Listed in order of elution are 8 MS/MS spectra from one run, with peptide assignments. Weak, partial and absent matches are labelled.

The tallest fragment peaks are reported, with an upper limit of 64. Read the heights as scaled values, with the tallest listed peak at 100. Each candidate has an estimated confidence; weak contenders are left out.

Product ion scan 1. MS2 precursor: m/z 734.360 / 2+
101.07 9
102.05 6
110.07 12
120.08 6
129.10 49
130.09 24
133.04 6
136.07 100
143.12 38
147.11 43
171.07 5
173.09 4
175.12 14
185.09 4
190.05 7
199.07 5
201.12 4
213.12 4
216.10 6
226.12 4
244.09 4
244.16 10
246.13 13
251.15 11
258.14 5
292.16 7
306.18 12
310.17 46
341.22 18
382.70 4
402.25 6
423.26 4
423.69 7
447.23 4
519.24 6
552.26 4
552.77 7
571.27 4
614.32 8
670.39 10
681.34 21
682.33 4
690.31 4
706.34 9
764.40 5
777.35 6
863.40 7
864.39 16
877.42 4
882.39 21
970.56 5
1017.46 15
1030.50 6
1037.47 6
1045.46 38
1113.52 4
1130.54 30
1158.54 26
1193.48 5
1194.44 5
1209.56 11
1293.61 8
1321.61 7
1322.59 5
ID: RTE(cam)TYSSYIYK [very weak]; else (cam)-RTETYSSYIYK [very weak]
Observed mass: 1466.705 Da
Fragment matches for the first candidate:
147.11 y1
310.17 y2
423.26 y3
882.39 b7
1045.46 b8
1158.54 b9
1321.61 b10
129.10 y1-H2O
130.09 y1-NH3
292.16 y2-H2O
690.31 b5-H2O
777.35 b6-H2O
864.39 b7-H2O
1017.46 a8
1130.54 a9
1293.61 a10
136.07 Imm-Y

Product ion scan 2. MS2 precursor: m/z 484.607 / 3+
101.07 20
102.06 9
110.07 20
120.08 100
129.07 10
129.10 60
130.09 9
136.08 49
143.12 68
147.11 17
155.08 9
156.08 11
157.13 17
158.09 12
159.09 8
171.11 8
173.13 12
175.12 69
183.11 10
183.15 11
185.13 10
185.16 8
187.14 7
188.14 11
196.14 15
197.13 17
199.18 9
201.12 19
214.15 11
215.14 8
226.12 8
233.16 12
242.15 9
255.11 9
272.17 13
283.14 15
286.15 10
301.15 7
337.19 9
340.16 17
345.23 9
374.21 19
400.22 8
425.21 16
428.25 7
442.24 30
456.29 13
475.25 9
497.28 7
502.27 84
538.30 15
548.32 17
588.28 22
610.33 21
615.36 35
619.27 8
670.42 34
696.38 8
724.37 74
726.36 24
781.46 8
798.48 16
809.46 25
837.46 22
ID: (cam)-DRLPANLIQAQR [very weak]; else D(cam)RLPANLIQAQR [very weak]
Observed mass: 1450.799 Da
Fragment matches for the first candidate:
175.12 y1
374.21 y3
502.27 y4
615.36 y5
442.24 b3
610.33 b5
724.37 b6
837.46 b7
158.09 y1-NH3
286.15 y2-NH3
156.08 b2-H2O^2+
425.21 b3-NH3
696.38 a6
809.46 a7
283.14 PAN internal
101.07 Imm-Q

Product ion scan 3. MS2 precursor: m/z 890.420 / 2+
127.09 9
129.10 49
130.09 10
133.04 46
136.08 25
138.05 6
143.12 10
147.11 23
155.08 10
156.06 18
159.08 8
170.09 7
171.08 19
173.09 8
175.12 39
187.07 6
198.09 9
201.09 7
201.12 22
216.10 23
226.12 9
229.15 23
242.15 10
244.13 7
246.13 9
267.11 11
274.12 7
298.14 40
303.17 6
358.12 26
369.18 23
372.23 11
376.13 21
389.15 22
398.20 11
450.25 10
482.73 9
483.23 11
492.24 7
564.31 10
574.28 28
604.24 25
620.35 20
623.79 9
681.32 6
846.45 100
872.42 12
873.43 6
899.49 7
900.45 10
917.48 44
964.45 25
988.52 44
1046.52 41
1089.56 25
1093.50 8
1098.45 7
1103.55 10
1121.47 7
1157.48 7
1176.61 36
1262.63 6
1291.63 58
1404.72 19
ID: (cam)-ASC(cam)IDSTAAPEAVFQR [moderate]
Observed mass: 1778.825 Da
Fragment matches:
175.12 y1
303.17 y2
450.25 y3
620.35 y5
846.45 y7
917.48 y8
988.52 y9
1089.56 y10
1176.61 y11
1291.63 y12
1404.72 y13
216.10 b2
376.13 b3
604.24 b5
900.45 y8-NH3
198.09 b2-H2O
358.12 b3-H2O
155.08 TA-H2O internal
173.09 TA internal
201.09 EA internal
226.12 TAA-H2O internal
244.13 TAA internal
246.13 C(cam)I-CO internal
274.12 C(cam)I internal
298.14 APE internal
369.18 AAPE internal
389.15 C(cam)ID internal
133.04 Imm-C(cam)

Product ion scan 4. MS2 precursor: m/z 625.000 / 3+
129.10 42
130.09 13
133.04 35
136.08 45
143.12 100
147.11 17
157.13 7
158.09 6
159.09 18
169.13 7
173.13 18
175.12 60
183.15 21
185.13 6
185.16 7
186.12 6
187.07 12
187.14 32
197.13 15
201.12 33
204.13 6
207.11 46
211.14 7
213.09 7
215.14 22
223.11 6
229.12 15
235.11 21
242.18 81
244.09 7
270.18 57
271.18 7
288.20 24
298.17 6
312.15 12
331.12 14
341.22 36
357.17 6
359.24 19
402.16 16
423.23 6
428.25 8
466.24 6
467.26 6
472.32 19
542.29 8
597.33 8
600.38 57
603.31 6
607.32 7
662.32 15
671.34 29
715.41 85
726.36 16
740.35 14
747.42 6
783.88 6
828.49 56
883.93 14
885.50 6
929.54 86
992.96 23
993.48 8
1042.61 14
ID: (cam)-IVASGGEC(cam)ITLDQLALR [moderate]
Observed mass: 1871.978 Da
Fragment matches:
175.12 y1
288.20 y2
359.24 y3
472.32 y4
600.38 y5
715.41 y6
828.49 y7
929.54 y8
1042.61 y9
270.18 b2
341.22 b3
428.25 b4
542.29 b6
671.34 b7
158.09 y1-NH3
467.26 b5-H2O
143.12 a1
242.18 a2
157.13 LA-CO internal
185.13 LA internal
187.07 GE internal
187.14 IT-CO internal
197.13 IT-H2O internal
201.12 LD-CO internal
215.14 IT internal
229.12 LD internal
244.09 DQ internal
331.12 SGGE internal
357.17 LDQ internal
133.04 Imm-C(cam)

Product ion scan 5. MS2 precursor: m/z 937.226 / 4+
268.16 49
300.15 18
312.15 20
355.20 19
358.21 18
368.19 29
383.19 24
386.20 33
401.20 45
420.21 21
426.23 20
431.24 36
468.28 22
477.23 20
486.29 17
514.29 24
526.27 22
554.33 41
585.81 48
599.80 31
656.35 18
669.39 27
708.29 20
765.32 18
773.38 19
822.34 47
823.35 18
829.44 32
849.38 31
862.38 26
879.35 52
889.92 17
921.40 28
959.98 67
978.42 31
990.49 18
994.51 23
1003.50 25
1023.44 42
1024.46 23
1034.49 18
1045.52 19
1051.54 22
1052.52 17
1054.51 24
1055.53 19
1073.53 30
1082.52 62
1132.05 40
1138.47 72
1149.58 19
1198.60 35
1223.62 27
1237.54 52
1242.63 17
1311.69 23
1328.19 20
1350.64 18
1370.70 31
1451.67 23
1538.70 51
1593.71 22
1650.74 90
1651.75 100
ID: TAPGLSAKPDIDGFLVGGASLKPEFADIVNC(cam)QGD(cam)TK [very weak]; else TAPGLSAKPDIDGFLVGGASLKPEFAD(cam)IVNC(cam)QGDTK [very weak]; else TAPGLSAKPDIDGFLVGGASLKPE(cam)FADIVNC(cam)QGDTK [very weak]
Observed mass: 3744.875 Da
Fragment matches for the first candidate:
420.21 y3
477.23 y4
765.32 y6
879.35 y7
978.42 y8
1650.74 y14
889.92 y15^2+
1082.52 y20^2+
1132.05 y21^2+
1223.62 b13
1370.70 b14
1328.19 b27^2+
1073.53 y9-H2O
355.20 b8-NH3^2+
1149.58 b12-NH3
268.16 PGL internal
300.15 ADI internal
426.23 PGLSA internal
468.28 LKPE internal
554.33 PGLSAK internal
1651.75 y14 13C

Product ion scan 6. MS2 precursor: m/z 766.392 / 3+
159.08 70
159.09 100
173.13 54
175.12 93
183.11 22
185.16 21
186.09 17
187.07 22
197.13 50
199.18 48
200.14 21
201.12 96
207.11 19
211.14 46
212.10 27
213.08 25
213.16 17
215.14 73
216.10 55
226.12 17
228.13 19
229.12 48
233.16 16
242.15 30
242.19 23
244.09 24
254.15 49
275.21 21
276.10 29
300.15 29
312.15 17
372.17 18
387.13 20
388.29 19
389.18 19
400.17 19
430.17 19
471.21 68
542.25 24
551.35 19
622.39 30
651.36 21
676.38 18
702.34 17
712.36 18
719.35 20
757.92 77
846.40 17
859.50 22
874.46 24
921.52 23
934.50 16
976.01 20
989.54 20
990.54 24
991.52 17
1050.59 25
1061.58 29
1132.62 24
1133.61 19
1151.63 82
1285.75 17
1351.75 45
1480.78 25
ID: ADLEM(ox)QIESLTEE(cam)LAYLKK [weak]; else ADLEM(ox)QIESLTE(cam)ELAYLKK [very weak]
Observed mass: 2296.154 Da
Fragment matches for the first candidate:
275.21 y2
388.29 y3
551.35 y4
622.39 y5
921.52 y7
1050.59 y8
1151.63 y9
1351.75 y11
676.38 y11^2+
1480.78 y12
187.07 b2
300.15 b3
1133.61 y9-H2O
159.08 a2
389.18 M(ox)QI internal

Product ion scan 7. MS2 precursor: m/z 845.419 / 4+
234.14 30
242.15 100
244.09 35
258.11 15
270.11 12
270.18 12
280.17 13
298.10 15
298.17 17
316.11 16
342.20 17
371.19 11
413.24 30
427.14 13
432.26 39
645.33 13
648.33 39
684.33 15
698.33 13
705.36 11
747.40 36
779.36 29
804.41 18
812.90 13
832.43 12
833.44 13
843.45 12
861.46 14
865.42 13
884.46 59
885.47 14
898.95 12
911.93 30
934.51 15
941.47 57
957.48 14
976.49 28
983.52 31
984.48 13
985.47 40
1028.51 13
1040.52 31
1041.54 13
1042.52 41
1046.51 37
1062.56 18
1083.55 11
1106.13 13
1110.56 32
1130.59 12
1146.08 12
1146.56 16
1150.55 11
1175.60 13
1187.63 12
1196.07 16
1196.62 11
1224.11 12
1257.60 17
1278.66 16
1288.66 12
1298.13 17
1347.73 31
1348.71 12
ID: unassigned
Observed mass: 3377.647 Da

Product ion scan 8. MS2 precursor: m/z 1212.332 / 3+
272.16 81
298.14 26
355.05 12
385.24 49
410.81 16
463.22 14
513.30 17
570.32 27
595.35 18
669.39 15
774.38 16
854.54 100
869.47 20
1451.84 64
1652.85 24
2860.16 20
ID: (cam)-TLIQGVAEFC(cam)PEAVIAIISNPVNSTVPIAAEILK [weak]
Observed mass: 3633.974 Da
Fragment matches:
854.54 y8
1451.84 y14
272.16 b2
385.24 b3
513.30 b4
570.32 b5
669.39 b6
869.47 b8
298.14 PEA internal

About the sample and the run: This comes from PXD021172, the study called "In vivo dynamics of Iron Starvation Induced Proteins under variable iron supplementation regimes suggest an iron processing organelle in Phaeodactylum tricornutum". The analysed material came from Phaeodactylum tricornutum. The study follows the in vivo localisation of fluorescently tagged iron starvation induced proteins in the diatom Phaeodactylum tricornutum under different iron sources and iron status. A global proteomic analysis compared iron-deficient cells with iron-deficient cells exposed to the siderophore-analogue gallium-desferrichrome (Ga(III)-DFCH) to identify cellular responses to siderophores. Sample conditions: material: cells. Proteins were cut into peptides with trypsin. Spectra from Q Exactive Plus.